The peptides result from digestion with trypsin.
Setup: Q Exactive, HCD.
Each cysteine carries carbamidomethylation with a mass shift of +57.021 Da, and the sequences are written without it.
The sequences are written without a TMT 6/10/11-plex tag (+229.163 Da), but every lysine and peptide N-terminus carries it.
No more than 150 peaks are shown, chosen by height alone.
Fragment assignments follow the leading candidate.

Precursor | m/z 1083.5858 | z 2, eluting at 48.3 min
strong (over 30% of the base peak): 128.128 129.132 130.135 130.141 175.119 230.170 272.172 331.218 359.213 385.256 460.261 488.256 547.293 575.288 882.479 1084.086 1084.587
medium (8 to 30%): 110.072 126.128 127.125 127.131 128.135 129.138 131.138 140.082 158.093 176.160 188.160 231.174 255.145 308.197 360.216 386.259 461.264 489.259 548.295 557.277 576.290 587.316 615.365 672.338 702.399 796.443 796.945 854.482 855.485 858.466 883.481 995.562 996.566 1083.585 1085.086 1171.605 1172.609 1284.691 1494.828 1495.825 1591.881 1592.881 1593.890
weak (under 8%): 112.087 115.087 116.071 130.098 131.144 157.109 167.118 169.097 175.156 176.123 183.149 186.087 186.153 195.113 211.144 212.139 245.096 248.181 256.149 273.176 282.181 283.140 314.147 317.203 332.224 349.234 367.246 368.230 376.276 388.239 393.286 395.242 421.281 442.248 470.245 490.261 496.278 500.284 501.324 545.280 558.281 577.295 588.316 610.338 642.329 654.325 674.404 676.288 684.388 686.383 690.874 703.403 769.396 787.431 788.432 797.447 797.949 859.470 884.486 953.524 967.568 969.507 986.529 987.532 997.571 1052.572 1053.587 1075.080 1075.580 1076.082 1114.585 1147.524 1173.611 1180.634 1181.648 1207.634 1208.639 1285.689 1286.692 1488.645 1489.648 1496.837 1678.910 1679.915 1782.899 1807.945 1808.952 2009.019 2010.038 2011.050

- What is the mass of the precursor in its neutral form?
  Evaluating 2 × (m/z − 1.00728) gives 2165.157 Da.

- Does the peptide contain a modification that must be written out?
  No, nothing to report.

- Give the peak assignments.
  175.119,y1+
272.172,y2+
385.256,y3+
500.284,y4+
587.316,y5+
686.383,y6+
787.431,y7+
858.466,y8+
986.529,y9+
1114.585,y10+
1171.605,y11+
1284.691,y12+
1494.828,y14+
1591.881,y15+
796.443,y15++
1678.910,y16+
1807.945,y17+
359.213,b1+
488.256,b2+
575.288,b3+
672.338,b4+
769.396,b5+
882.479,b6+
995.562,b7+
1180.634,b9+
157.109,y1-H2O+
158.093,y1-NH3+
255.145,y2-NH3+
367.246,y3-H2O+
368.230,y3-NH3+
969.507,y9-NH3+
690.874,y13-NH3++
470.245,b2-H2O+
557.277,b3-H2O+
654.325,b4-H2O+
331.218,a1+
460.261,a2+
547.293,a3+
854.482,a6+
967.568,a7+
1075.080,parent-NH3++
1083.585,parent++
167.118,internal PP-CO
183.149,internal PL-CO
186.087,internal GQ
195.113,internal PP
211.144,internal PL
308.197,internal PPL
314.147,internal GQQ
421.281,internal PPLI
112.087,R-NH3 immonium
230.170,cleaved tag
126.128,reporter ion
127.125,reporter ion
127.131,reporter ion
128.128,reporter ion
128.135,reporter ion
129.132,reporter ion
129.138,reporter ion
130.135,reporter ion
130.141,reporter ion
131.138,reporter ion
131.144,reporter ion
176.123,y1+ M+1
231.174,cleaved tag M+1
256.149,y2-NH3+ M+1
273.176,y2+ M+1
332.224,a1+ M+1
360.216,b1+ M+1
386.259,y3+ M+1
461.264,a2+ M+1
489.259,b2+ M+1
490.261,b2+ M+2
548.295,a3+ M+1
558.281,b3-H2O+ M+1
576.290,b3+ M+1
577.295,b3+ M+2
588.316,y5+ M+1
788.432,y7+ M+1
796.945,y15++ M+1
797.447,y15++ M+2
797.949,y15++ M+3
855.485,a6+ M+1
859.470,y8+ M+1
883.481,b6+ M+1
884.486,b6+ M+2
987.532,y9+ M+1
996.566,b7+ M+1
997.571,b7+ M+2
1075.580,parent-NH3++ M+1
1076.082,parent-NH3++ M+2
1084.086,parent++ M+1
1084.587,parent++ M+2
1085.086,parent++ M+3
1172.609,y11+ M+1
1173.611,y11+ M+2
1181.648,b9+ M+1
1285.689,y12+ M+1
1286.692,y12+ M+2
1495.825,y14+ M+1
1496.837,y14+ M+2
1592.881,y15+ M+1
1593.890,y15+ M+2
1679.915,y16+ M+1
1808.952,y17+ M+1

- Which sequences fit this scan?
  {"EESPPLIGQQATVSDIPR": "confident"}
Probable co-eluting peptide: SAINSPM(ox)APALVDIHPEDTQLEENEER/3 at m/z 1084.20, with b2+ 388.239, b3+ 501.324, b4+ 615.365, y5+ 676.288, b5+ 702.399, y9+ 1147.524, y12+ 1488.645